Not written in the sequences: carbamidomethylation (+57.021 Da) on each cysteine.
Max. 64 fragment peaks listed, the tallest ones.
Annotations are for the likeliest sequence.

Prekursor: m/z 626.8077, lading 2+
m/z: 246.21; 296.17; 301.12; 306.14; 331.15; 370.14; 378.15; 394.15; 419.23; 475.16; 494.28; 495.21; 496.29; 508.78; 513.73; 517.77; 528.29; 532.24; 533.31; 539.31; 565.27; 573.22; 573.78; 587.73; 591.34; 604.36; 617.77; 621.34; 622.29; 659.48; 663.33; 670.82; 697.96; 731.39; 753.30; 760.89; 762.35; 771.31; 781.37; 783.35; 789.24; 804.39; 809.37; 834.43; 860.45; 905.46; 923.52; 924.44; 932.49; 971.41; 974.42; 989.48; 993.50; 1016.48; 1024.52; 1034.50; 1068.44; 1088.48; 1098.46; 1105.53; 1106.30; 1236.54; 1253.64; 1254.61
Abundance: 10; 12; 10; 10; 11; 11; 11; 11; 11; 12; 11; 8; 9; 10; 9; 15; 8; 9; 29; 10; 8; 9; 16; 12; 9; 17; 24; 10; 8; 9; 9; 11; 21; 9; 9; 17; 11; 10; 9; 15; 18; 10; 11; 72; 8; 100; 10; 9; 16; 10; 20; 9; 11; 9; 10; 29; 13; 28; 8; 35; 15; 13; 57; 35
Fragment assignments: 604.36 y6, 834.43 y8, 905.46 y9, 1034.50 y10, 1105.53 y11, 1016.48 y10-H2O, 1088.48 b11-H2O
Candidates, best first:
1) FAEADDATSVVK: 90%
Modifications: none
Elemental formula: C54H85N13O21
Mass error: +2.0 ppm
Matched intensity: 28%
Neutral mass: 1251.601 Da
Order taken from the database: A7-K12

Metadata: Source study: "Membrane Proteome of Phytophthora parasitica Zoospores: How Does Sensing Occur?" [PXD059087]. The sample analysed here came from Phytophthora nicotianae. Recorded for this sample: material: zoospore flagella membrane fraction; time: zoospore stage; medium: V8 liquid medium, then 2% water agar for 7 days, zoospores released in water; extract: membrane-enriched (Mem-PER), SDS-PAGE gel band in-gel tryptic digest. The protease used was trypsin. Spectra from timsTOF Pro.